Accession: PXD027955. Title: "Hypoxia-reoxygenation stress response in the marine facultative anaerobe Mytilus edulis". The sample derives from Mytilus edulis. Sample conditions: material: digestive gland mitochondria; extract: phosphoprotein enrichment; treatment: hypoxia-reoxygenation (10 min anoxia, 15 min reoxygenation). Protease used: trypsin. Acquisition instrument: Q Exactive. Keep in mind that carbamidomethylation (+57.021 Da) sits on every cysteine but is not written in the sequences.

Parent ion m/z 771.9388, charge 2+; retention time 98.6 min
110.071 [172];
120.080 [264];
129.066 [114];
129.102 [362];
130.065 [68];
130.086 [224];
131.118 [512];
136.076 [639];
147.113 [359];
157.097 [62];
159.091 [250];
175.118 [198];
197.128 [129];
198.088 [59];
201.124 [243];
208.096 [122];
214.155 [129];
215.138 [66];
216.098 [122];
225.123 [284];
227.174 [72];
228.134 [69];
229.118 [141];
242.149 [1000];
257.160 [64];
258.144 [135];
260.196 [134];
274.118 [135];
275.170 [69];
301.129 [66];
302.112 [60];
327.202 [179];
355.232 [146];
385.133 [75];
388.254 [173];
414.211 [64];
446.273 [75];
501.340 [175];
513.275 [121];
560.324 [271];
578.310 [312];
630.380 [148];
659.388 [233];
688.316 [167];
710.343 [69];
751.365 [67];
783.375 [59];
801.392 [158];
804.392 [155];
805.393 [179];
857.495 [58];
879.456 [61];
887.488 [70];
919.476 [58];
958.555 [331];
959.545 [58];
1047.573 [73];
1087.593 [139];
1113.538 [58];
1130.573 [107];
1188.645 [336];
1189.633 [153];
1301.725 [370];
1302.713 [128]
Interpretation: LQLTETNLEILQK, very strong, 99%
Modified residues: none
Error: -2.2 ppm
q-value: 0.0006
Observed mass: 1541.863 Da
Explained peaks: 242.149 b2; 1301.725 y11; 129.102 y1-H2O; 147.113 y1; 1188.645 y10; 958.555 y8; 225.123 b2-NH3; 130.086 y1-NH3; 501.340 y4; 388.254 y3; 630.380 y5; 355.232 b3; 1087.593 y9; 258.144 y2-NH3; 214.155 a2; 275.170 y2; 257.160 y2-H2O